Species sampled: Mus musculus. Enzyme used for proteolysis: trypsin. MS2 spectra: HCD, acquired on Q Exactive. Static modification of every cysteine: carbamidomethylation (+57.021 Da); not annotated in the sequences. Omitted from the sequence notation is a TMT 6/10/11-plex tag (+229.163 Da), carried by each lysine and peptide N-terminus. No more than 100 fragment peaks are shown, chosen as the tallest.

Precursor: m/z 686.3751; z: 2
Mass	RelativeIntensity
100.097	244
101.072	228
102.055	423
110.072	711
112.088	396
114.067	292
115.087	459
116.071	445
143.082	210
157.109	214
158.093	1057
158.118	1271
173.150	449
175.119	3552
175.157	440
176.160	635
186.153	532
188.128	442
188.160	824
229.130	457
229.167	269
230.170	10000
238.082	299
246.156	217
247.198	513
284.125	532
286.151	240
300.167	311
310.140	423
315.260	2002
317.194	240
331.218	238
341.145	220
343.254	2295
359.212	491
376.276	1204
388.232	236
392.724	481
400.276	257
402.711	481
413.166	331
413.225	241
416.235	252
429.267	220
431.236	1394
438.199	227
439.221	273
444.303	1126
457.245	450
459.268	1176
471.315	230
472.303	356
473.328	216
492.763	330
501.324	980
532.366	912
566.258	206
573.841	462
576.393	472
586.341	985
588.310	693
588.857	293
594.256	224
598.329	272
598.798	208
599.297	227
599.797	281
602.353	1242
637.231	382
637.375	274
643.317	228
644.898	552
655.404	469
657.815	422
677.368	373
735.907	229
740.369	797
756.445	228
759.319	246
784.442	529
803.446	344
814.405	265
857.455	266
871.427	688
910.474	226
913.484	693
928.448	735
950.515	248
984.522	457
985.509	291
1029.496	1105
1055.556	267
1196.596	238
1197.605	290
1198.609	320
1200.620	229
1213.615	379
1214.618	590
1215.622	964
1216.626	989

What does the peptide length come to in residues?
12 residues in total.

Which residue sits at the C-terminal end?
Arginine (R).

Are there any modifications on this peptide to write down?
Modifications to report: none.

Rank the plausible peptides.
LTGPGEEAAAAR
Probability correct: 99%

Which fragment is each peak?
102.055: imm E | 112.088: imm R-NH3 | 157.109: y(1)-H2O | 158.093: y(1)-NH3 | 175.119: y(1) | 229.130: y(2)-NH3 | 230.170: intact tag | 246.156: y(2) | 284.125: internal PGE | 300.167: y(3)-NH3 | 315.260: a(1) | 317.194: y(3) | 341.145: internal GPGE | 343.254: b(1) | 388.232: y(4) | 413.166: internal PGEE | 444.303: b(2) | 459.268: y(5) | 473.328: a(3) | 501.324: b(3) | 588.310: y(6) | 655.404: b(5) | 677.368: p-H2O^2 | 756.445: a(6) | 784.442: b(6) | 871.427: y(9) | 913.484: b(7) | 928.448: y(10) | 984.522: b(8) | 1029.496: y(11) | 1055.556: b(9)

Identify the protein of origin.
Leukocyte receptor cluster member 9 (Leng9, Q8BTN6), residues 355 to 366.

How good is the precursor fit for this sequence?
Expected m/z 686.3751; deviation 0.0 ppm.

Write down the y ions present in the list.
y1, y2, y3, y4, y5, y6, y9, y10 and y11.